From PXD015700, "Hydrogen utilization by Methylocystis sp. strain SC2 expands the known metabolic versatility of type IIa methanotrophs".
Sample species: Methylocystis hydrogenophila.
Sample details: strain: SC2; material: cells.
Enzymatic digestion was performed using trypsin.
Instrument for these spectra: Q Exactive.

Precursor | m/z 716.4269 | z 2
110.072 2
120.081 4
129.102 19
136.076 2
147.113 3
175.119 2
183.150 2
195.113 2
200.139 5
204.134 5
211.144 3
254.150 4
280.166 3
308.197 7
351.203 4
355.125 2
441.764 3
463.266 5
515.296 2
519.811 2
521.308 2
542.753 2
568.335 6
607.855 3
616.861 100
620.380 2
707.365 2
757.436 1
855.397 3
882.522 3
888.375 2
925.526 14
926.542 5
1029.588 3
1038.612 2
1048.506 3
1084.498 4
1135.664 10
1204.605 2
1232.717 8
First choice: AKPPLPAHVGLFGK
Conf.: secure
PTMs: none
Formula: C69H110N18O15
Bonds covered: 10 of 13
Precursor neutral mass: 1430.839 Da
Residues whose order the peaks leave open: A1-K2, P6-A7, G10-L11
Ion assignments: y1 147.113, y2 204.134, y3 351.203, y5 521.308, y6 620.380, y7 757.436, y9 925.526, y9²⁺ 463.266, y10 1038.612, y10²⁺ 519.811, y11 1135.664, y11²⁺ 568.335, y12 1232.717, y12²⁺ 616.861, b2 200.139, y1-H2O 129.102, b3-NH3 280.166, PL-CO internal 183.150, PP internal 195.113, PL internal 211.144, PPL internal 308.197, imm H 110.072, imm F 120.081